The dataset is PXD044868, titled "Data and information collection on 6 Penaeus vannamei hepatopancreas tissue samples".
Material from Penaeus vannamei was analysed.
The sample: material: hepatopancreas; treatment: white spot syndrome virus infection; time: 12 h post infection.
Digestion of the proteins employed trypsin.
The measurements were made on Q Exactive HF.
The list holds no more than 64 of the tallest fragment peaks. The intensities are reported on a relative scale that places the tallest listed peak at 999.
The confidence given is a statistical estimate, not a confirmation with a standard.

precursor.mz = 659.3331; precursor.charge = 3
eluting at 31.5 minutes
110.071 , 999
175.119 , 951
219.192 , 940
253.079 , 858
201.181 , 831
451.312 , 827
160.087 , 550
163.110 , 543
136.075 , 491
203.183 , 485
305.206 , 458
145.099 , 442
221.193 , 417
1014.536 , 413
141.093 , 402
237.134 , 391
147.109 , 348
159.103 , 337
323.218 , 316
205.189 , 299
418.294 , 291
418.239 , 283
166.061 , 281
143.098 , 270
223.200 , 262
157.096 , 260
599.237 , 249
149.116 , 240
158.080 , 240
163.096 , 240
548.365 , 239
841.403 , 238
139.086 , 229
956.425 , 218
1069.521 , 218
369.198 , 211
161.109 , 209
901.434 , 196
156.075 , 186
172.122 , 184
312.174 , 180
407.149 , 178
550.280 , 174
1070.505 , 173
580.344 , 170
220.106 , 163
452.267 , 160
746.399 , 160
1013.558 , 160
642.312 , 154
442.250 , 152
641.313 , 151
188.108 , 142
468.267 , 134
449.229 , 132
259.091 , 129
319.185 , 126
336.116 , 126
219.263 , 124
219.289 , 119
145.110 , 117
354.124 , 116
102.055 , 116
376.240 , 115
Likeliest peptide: VHENLNSIIDYQTHHR
Confidence: 0.99
Modified residues: none
Elemental formula: C85H130N28O27
Monoisotopic mass: 1974.9660 Da
Error: +5.8 ppm
Intensity explained: 23%
Bonds covered: 8 of 15
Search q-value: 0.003
Protein: Transmembrane emp24 domain-containing protein 7 (C7M84_007700, A0A3R7QBM8)
Protein positions: 140-155
Measured neutral mass: 1974.977 Da
Residues whose order the peaks leave open: V1-H2, E3-I8, Y11-Q12
Explained peaks:
110.071 , 999 <immonium H>
175.119 , 951 <y1>
219.192 , 940 <?>
253.079 , 858 <?>
201.181 , 831 <?>
451.312 , 827 <?>
160.087 , 550 <?>
163.110 , 543 <?>
136.075 , 491 <immonium Y>
203.183 , 485 <?>
305.206 , 458 <?>
145.099 , 442 <?>
221.193 , 417 <?>
1014.536 , 413 <?>
141.093 , 402 <?>
237.134 , 391 <b2>
147.109 , 348 <?>
159.103 , 337 <?>
323.218 , 316 <?>
205.189 , 299 <?>
418.294 , 291 <?>
418.239 , 283 <?>
166.061 , 281 <?>
143.098 , 270 <?>
223.200 , 262 <?>
157.096 , 260 <?>
599.237 , 249 <?>
149.116 , 240 <?>
158.080 , 240 <?>
163.096 , 240 <?>
548.365 , 239 <?>
841.403 , 238 <y6>
139.086 , 229 <?>
956.425 , 218 <y7>
1069.521 , 218 <y8>
369.198 , 211 <?>
161.109 , 209 <?>
901.434 , 196 <b15++>
156.075 , 186 <?>
172.122 , 184 <?>
312.174 , 180 <y2>
407.149 , 178 <?>
550.280 , 174 <y4>
1070.505 , 173 <?>
580.344 , 170 <?>
220.106 , 163 <?>
452.267 , 160 <?>
746.399 , 160 <?>
1013.558 , 160 <?>
642.312 , 154 <?>
442.250 , 152 <?>
641.313 , 151 <b11-NH3++>
188.108 , 142 <?>
468.267 , 134 <?>
449.229 , 132 <y3>
259.091 , 129 <?>
319.185 , 126 <?>
336.116 , 126 <?>
219.263 , 124 <?>
219.289 , 119 <?>
145.110 , 117 <?>
354.124 , 116 <?>
102.055 , 116 <immonium E>
376.240 , 115 <?>